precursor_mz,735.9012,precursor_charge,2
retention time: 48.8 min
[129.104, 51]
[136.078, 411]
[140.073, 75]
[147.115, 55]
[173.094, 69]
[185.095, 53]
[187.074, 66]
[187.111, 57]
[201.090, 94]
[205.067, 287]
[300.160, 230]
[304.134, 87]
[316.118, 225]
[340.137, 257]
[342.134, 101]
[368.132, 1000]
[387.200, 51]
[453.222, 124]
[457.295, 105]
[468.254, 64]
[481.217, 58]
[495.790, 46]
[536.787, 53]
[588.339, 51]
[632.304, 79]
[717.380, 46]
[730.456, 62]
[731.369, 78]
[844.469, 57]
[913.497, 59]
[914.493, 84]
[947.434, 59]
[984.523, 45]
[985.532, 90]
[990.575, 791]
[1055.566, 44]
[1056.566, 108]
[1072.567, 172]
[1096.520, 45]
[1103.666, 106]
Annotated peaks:
147.12  y_1 +K
730.46  y_8
990.58  y_10 +PY
495.79  y_10++
1103.67  y_11 +I
205.07  b_2 +M(+15.99)G
368.13  b_3 +Y
481.22  b_4 +I
129.10  y_1-H2O
304.13  b_3-CH4SO
340.14  a_3
453.22  a_4
136.08  Imm-Y
Potential peptides:
1. M(+15.99)GYIPYSAGGVVIK, 0.90
PTMs: oxidation on M1; Precursor error: +19.7 ppm; Backbone bonds with an ion: 5 of 13; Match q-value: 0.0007; Order not fixed by the main ion series: M1-G2, P5-Y6, S7-I13
Looks chimeric with: AEDVAAGFQIYASK [z=2] - b_2 201.09, b_3 316.12, y_4 468.25, y_9 984.52, y_10 1055.57

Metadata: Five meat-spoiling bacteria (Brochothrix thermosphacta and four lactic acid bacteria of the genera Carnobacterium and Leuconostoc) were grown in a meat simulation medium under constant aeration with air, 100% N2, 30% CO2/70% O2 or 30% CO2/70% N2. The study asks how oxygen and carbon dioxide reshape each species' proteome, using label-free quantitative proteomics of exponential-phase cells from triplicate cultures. Experimental condition: material: bacterial cells; medium: meat simulation medium; time: exponential growth phase. Protein digestion was performed with trypsin. The spectra come from Q Exactive HF-X, and fragmentation was by HCD.